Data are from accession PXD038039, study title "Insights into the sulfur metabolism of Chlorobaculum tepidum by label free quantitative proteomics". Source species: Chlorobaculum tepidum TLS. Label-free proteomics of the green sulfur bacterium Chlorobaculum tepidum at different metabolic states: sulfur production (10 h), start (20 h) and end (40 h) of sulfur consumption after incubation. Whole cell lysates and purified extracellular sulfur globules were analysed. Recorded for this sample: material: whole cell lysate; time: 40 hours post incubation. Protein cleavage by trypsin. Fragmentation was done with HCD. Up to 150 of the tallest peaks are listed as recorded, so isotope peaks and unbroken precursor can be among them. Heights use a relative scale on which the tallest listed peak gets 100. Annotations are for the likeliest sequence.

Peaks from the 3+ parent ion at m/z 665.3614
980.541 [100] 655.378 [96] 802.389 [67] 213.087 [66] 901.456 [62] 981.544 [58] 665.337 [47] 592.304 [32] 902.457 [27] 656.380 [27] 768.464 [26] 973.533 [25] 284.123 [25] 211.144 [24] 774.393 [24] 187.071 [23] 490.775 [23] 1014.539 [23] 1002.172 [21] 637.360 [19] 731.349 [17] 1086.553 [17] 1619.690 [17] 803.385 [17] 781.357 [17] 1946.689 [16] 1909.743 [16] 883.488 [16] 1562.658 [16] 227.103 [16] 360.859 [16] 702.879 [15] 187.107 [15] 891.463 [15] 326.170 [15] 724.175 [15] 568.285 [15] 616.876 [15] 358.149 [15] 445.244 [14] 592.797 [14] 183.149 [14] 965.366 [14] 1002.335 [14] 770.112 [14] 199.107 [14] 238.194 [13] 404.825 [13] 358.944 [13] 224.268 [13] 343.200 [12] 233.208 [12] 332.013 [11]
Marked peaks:
445.244,y4
655.378,y6 +PL
768.464,y7 +I
883.488,y8 +D
980.541,y9 +P
490.775,y9++
358.149,b3 +YGH
568.285,b5 +PI
731.349,b6 +Y
802.389,b7 +A
901.456,b8 +V
1014.539,b9 +L
637.360,y6-H2O
774.393,a7
183.149,int(PI-CO)
211.144,int(PI)
213.087,int(PD)
326.170,int(LPD)
656.380,y6 iso1
803.385,b7 iso1
902.457,b8 iso1
981.544,y9 iso1
Interpretation: YGHPIYAVLPDIPLNSPK [99%]
PTMs: none
Formula: C95H144N22O25
Monoisotopic mass: 1993.0673 Da
Intensity explained: 59%
Protein: Lipoprotein, putative (CT1294, Q8KCW3)
Species: Chlorobaculum tepidum
Order taken from the database: Y1-H3, P4-I5, P13-L14, N15-K18